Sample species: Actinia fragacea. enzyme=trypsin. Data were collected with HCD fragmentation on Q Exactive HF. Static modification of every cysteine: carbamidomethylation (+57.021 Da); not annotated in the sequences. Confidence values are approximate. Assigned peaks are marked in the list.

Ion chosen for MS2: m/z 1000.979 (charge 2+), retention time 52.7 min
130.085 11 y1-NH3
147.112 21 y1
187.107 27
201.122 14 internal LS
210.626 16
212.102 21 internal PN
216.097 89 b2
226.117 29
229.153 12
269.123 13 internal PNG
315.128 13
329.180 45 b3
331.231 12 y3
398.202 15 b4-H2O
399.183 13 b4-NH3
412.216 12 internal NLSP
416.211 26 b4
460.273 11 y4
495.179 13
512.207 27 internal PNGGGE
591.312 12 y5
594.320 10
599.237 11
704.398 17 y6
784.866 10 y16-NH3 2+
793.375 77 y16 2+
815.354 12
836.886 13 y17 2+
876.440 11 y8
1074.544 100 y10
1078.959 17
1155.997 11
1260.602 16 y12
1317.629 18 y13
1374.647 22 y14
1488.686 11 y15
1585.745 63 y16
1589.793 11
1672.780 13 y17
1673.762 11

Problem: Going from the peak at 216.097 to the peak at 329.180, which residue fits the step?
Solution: Gap of 113.083 observed, consistent with residue mass 113.084 for leucine or isoleucine (L/I).

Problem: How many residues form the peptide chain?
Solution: Peptide length = 20 residues.

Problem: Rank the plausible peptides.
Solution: TNLSPNGGGEPTGDLMEAIK
Assignment confidence: almost certain, 99%
Next best: nothing close

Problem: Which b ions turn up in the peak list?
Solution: b2, b3 and b4.